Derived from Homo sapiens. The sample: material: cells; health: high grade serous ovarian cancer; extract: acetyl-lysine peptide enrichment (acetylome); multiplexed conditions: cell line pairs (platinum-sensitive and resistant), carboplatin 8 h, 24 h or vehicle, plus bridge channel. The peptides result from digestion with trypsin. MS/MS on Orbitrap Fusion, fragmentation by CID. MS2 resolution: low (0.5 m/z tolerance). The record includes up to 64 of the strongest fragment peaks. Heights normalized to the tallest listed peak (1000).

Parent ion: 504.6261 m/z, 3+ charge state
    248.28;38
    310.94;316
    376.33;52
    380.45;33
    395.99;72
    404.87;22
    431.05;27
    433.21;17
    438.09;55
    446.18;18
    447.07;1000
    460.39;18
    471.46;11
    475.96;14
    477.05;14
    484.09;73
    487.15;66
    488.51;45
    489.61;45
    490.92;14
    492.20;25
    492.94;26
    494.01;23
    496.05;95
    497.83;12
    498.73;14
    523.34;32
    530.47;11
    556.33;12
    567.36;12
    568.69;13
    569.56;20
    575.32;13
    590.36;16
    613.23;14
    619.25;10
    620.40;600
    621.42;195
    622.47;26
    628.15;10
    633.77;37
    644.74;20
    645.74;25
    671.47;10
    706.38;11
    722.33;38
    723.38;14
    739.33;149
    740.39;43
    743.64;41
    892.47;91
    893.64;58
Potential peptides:
  (+229.16)-GSGSGFK(+42.01)PFK(+229.16) - confident
Molecular formula: C65[13C]8H112N14[15N]2O18 | Error: +1.0 ppm | Matched intensity: 66% | Bond coverage: 5 of 9 | Protein match: SAFB-like transcription modulator (SLTM, Q9NWH9) | Location: 1018-1027 | Organism: Homo sapiens | Neutral mass: 1510.856 Da
Marked peaks:
    248.28;38 <unassigned>
    310.94;316 <y3 2+>
    376.33;52 <y1>
    380.45;33 <unassigned>
    395.99;72 <unassigned>
    404.87;22 <unassigned>
    431.05;27 <unassigned>
    433.21;17 <unassigned>
    438.09;55 <unassigned>
    446.18;18 <unassigned>
    447.07;1000 <b7 2+>
    460.39;18 <unassigned>
    471.46;11 <unassigned>
    475.96;14 <unassigned>
    477.05;14 <unassigned>
    484.09;73 <unassigned>
    487.15;66 <unassigned>
    488.51;45 <unassigned>
    489.61;45 <unassigned>
    490.92;14 <unassigned>
    492.20;25 <unassigned>
    492.94;26 <unassigned>
    494.01;23 <unassigned>
    496.05;95 <unassigned>
    497.83;12 <unassigned>
    498.73;14 <unassigned>
    523.34;32 <y2>
    530.47;11 <unassigned>
    556.33;12 <unassigned>
    567.36;12 <unassigned>
    568.69;13 <unassigned>
    569.56;20 <unassigned>
    575.32;13 <b5>
    590.36;16 <unassigned>
    613.23;14 <unassigned>
    619.25;10 <unassigned>
    620.40;600 <y3>
    621.42;195 <y3 iso1>
    622.47;26 <unassigned>
    628.15;10 <unassigned>
    633.77;37 <unassigned>
    644.74;20 <unassigned>
    645.74;25 <unassigned>
    671.47;10 <unassigned>
    706.38;11 <unassigned>
    722.33;38 <b6>
    723.38;14 <b6 iso1>
    739.33;149 <unassigned>
    740.39;43 <unassigned>
    743.64;41 <unassigned>
    892.47;91 <b7>
    893.64;58 <b7 iso1>